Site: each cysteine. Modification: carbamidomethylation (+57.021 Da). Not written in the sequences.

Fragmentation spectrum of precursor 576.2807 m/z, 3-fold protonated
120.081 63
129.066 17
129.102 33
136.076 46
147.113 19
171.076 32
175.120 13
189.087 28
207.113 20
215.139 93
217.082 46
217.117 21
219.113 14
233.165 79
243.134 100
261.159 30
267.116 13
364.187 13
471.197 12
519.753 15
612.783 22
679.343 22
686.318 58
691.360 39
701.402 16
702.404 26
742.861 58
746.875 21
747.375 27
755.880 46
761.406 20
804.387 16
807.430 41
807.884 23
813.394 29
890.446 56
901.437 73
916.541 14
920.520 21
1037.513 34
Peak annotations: 120.081 [immonium F], 175.120 [y1], 189.087 [a2], 217.082 [b2], 679.343 [y5], 691.360 [y11++], 746.875 [y12-H2O++], 747.375 [y12-H2O++ isotope], 755.880 [y12++], 804.387 [y13-H2O++], 807.430 [y6], 813.394 [y13++], 920.520 [y7]
ID: TDEGEQFIKEEVFR
Conf.: 0.99
Not ruled out: none
Precursor mass error: -0.4 ppm | Share of listed intensity explained: 30% | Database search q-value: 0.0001 | Source protein: Vitellogenin (PSYICH_LOCUS4678, A0A9P0GB72) | Residues: 590-603

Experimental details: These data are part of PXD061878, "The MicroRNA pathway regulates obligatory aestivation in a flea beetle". organism=Psylliodes chrysocephalus. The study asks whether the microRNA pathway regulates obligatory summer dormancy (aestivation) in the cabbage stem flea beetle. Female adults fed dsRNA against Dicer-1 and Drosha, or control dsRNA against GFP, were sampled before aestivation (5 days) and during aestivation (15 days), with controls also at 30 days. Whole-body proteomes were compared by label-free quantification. Conditions of this sample: material: whole body, adult females (pool of 4). Digestion protease: trypsin. Acquisition: HCD on Q Exactive.